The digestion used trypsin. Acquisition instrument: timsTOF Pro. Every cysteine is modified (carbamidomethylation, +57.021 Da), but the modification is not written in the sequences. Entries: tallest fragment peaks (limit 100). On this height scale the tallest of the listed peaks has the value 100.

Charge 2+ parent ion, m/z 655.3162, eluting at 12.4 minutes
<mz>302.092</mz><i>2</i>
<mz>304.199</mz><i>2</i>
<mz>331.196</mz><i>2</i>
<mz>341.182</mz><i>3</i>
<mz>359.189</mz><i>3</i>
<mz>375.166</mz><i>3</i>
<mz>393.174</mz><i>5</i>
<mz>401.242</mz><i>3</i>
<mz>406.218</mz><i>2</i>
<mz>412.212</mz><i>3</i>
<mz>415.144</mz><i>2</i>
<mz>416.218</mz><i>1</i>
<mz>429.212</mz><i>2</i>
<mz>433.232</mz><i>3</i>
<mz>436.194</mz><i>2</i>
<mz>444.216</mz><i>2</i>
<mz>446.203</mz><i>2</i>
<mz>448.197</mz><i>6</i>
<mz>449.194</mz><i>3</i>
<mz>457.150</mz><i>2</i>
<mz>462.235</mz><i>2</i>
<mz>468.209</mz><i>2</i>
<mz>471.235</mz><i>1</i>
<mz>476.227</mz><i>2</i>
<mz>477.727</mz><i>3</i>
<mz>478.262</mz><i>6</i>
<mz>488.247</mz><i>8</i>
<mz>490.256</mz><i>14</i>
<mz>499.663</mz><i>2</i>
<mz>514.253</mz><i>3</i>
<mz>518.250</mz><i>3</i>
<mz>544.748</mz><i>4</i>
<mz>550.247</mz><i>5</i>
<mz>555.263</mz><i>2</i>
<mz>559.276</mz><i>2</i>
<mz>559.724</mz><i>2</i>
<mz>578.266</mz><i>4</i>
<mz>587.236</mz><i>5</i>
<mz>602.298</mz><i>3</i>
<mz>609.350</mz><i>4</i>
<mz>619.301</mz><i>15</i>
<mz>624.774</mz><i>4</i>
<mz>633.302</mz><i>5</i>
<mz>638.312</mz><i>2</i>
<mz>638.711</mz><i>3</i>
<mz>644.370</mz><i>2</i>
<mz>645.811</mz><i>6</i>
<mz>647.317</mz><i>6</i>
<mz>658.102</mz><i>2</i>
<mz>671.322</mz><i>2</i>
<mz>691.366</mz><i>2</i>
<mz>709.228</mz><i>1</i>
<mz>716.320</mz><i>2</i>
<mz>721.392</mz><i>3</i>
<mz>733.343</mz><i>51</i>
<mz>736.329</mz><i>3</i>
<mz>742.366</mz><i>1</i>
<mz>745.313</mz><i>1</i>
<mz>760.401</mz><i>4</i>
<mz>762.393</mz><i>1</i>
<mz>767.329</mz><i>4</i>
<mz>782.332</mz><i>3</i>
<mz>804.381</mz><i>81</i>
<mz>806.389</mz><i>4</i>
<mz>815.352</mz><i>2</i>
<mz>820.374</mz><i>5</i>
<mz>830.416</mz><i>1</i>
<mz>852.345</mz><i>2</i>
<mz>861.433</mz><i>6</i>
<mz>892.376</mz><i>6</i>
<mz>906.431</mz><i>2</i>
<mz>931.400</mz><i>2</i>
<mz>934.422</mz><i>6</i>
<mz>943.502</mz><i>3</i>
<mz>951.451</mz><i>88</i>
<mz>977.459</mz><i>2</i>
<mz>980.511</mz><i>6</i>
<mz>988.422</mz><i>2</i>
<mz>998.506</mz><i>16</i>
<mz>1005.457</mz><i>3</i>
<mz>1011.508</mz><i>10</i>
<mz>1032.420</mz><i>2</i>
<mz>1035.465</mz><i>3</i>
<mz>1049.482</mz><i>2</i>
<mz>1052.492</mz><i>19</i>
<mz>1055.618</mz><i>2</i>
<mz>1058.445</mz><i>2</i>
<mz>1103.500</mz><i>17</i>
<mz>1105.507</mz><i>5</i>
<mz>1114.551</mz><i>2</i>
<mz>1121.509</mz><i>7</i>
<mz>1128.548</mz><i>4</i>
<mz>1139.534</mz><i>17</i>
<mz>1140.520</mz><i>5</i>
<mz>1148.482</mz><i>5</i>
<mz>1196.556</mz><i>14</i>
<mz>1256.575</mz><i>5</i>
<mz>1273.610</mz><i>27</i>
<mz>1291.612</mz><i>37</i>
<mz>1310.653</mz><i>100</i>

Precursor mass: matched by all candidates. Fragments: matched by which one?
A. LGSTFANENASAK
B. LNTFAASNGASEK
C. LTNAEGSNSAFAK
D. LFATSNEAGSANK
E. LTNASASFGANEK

Result: A, LGSTFANENASAK.

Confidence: 99%
Explained peaks:
- 331.196: a4
- 341.182: b4-H2O
- 359.189: b4
- 393.174: GSTF internal
- 476.227: y9 2+
- 488.247: b5-H2O
- 490.256: y5
- 559.276: b6-H2O
- 619.301: y6
- 716.320: y7-NH3
- 733.343: y7
- 804.381: y8
- 820.374: b8
- 906.431: a9
- 934.422: b9
- 951.451: y9
- 977.459: a10
- 988.422: b10-NH3
- 1005.457: b10
- 1035.465: y10-NH3
- 1052.492: y10
- 1121.509: y11-H2O
- 1139.534: y11
- 1196.556: y12